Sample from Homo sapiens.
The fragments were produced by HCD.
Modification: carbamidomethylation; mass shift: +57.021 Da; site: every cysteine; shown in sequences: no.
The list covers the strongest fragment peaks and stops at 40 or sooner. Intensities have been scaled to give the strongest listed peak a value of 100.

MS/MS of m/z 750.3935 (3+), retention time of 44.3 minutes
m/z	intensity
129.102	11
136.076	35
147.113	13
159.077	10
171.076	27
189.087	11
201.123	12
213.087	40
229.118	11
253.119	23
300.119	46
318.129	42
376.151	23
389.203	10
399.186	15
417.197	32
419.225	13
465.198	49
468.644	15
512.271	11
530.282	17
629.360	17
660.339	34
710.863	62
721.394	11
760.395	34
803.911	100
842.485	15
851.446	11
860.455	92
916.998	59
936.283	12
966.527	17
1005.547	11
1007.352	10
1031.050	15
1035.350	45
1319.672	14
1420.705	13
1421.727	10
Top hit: STEVLLSVTGEQYGRPISGQK (prob. 90%)
Theoretical neutral mass: 2248.1699 Da
Share of listed intensity explained: 77%
Bond coverage: 13 of 20
From protein: Stromal cell-derived factor 2 (SDF2, Q99470)
Taxon: Homo sapiens
Neutral mass: 2248.159 Da
Residues the ladder does not order: S1-T2, G10-Q12, G14-R15, P16-I17, S18-Q20
Assigned peaks:
129.102: y1-H2O
136.076: Y immonium
147.113: y1
159.077: int TG
171.076: b2-H2O
189.087: b2
201.123: int LS
229.118: int EV
300.119: b3-H2O
318.129: b3
389.203: a4
399.186: b4-H2O
417.197: b4
419.225: y4
512.271: b5-H2O
530.282: b5
629.360: y6
660.339: y12²⁺
710.863: y13²⁺
760.395: y14²⁺
803.911: y15²⁺
842.485: y8
851.446: y16-H2O²⁺
860.455: y16²⁺
916.998: y17²⁺
966.527: y18²⁺
1005.547: y9
1031.050: y19²⁺
1319.672: y12
1420.705: y13